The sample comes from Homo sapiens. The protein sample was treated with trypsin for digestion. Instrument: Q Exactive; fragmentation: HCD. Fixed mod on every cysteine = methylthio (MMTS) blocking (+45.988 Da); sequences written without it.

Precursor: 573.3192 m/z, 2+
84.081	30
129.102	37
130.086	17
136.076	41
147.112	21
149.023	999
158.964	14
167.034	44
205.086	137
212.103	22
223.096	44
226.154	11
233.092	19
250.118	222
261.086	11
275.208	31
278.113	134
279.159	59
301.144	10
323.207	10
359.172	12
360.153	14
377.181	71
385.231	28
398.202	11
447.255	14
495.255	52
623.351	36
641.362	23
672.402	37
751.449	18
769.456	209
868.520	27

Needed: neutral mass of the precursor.
Neutral mass = 2 × (m/z − 1.00728) = 1144.624 Da.

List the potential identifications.
NYVPPKGDKK (prob. 99%)

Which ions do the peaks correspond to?
y1 147.11
y2 275.21
y4 447.26
y6 672.40
y7 769.46
y7++ 385.23
y8 868.52
b2 278.11
b3 377.18
y1-H2O 129.10
y1-NH3 130.09
y7-H2O 751.45
b2-NH3 261.09
b3-H2O 359.17
b3-NH3 360.15
a2 250.12
internal PPK 323.21
internal PKGD 398.20
internal PPKGD 495.26
internal PPKGDK 623.35
Imm-K-NH3 84.08
Imm-Y 136.08

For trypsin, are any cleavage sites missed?
n = 2; after K6 and K9.